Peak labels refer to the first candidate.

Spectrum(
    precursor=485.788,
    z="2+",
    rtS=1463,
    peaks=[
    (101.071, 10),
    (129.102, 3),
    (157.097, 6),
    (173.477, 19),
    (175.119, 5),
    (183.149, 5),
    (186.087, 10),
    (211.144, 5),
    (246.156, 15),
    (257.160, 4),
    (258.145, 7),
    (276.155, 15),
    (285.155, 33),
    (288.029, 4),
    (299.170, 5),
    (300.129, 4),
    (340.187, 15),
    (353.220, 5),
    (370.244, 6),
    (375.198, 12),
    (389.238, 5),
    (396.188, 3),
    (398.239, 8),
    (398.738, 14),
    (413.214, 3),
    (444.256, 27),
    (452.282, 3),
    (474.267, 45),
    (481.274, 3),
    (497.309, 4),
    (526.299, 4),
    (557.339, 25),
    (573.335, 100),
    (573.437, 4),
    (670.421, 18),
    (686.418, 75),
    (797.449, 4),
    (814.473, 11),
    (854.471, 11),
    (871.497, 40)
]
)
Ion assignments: y5 573.335; y6 686.418; y4 474.267; y8 871.497; b3 285.155; y2 246.156; y7-H2O++ 398.738; y3 375.198; y8-NH3 854.471; y7 814.473; internal GQ 186.087; imm(Q) 101.071; b4 398.239; b2 157.097; a4 370.244; y1 175.119; internal GQI 299.170; y7-NH3 797.449; b5 497.309; a3 257.160; a2 129.102
Proposed peptide: VGQIVVEAR 99%
Theoretical neutral mass: 969.5607 Da
Matched intensity: 71%
Cleavages seen: 8 of 8
From protein: Elongation factor 2 (eft2b, B6JXX7)
Location: 815-823
Probably mixed in: GGGQIIPTAR, charge 2, m/z 485.28; its peaks: b4 300.129; b5 413.214; y4 444.256; b6 526.299; y5 557.339; y6 670.421

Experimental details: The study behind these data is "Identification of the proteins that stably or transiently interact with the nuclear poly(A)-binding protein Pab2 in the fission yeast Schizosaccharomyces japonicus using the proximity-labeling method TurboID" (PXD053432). Organism: Schizosaccharomyces japonicus. Recorded for this sample: material: vegetative cells; genotype: parental strain (untagged); treatment: no bait (parental control); extract: streptavidin enrichment of biotinylated proteins. Digested with trypsin. MS2 spectra: HCD, acquired on Orbitrap Fusion.